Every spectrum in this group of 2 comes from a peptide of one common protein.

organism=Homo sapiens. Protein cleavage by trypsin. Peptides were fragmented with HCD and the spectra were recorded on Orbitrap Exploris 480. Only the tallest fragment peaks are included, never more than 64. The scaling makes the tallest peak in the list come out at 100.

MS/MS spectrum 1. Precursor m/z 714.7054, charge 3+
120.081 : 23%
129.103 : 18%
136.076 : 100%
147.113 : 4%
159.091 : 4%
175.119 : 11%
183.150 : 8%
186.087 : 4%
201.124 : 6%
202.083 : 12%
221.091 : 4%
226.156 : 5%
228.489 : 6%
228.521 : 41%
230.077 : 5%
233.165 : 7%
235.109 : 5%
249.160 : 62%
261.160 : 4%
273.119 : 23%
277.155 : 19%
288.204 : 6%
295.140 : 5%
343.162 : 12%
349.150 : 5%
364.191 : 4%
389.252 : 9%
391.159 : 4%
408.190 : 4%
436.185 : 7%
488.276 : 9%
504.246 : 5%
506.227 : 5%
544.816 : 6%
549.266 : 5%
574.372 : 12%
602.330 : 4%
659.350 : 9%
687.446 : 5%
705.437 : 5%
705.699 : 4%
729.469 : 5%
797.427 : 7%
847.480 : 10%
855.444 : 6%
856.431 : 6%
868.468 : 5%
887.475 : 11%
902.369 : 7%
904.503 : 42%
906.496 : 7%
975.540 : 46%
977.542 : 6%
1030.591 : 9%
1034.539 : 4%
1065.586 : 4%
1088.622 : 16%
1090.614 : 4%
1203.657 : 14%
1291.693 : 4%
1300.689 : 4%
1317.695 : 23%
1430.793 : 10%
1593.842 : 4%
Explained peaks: 136.08 imm(Y); 175.12 y1+; 186.09 internal NA; 202.08 internal SN; 230.08 internal ND; 235.11 internal AY; 249.16 a2+; 273.12 internal SNA; 277.16 b2+; 288.20 y2+; 343.16 internal LND; 349.15 internal NAY; 364.19 b3+; 389.25 y3+; 436.19 internal YSNA; 488.28 y8++; 506.23 internal YLND; 544.82 y9++; 549.27 b5+; 574.37 y4+; 602.33 y10++; 659.35 y11++; 687.45 y5+; 797.43 y13++; 847.48 y6+; 887.48 y7-NH3+; 904.50 y7+; 975.54 y8+; 1088.62 y9+; 1203.66 y10+; 1317.70 y11+; 1430.79 y12+; 1593.84 y13+
First choice: LYSNAYLNDLAGC[+57.0215]IK[+57.0215]TLR, 0.90

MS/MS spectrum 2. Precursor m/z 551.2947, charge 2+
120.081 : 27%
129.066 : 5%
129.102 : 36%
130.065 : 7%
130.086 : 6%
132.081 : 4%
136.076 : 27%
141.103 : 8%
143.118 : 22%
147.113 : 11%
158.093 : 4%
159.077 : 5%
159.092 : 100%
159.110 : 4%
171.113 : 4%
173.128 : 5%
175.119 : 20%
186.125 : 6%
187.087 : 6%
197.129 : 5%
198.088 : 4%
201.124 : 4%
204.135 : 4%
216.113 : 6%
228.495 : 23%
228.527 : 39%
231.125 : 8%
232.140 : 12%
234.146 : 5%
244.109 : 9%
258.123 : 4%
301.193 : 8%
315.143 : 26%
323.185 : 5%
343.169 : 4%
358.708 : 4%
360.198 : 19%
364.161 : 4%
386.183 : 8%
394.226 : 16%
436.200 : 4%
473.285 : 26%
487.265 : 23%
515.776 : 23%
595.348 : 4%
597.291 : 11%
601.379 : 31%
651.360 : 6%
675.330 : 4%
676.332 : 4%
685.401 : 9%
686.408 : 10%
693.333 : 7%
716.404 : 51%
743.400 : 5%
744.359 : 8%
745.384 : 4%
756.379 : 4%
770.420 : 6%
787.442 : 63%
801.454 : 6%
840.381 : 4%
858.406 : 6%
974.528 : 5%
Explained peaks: 129.07 b2+; 158.09 y1-NH3+; 159.09 imm(W); 175.12 y1+; 216.11 internal GW-CO; 232.14 y2+; 244.11 internal GW; 258.12 internal WA; 301.19 y5++; 315.14 b3+; 343.17 y3-NH3+; 358.71 y6++; 360.20 y3+; 386.18 b4+; 394.23 y7++; 473.29 y4+; 487.27 y8++; 515.78 y9++; 601.38 y5+; 716.40 y6+; 770.42 y7-NH3+; 787.44 y7+
First choice: AGWADKIQGR, 0.99

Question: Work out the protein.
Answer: Aldehyde dehydrogenase 1A1 (ALDH1A1, P00352).

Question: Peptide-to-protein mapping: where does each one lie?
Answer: LYSNAYLNDLAGCIKTLR (114-131), AGWADKIQGR (134-143).

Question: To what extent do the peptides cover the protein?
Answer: 6%, that is 28 of 501 residues.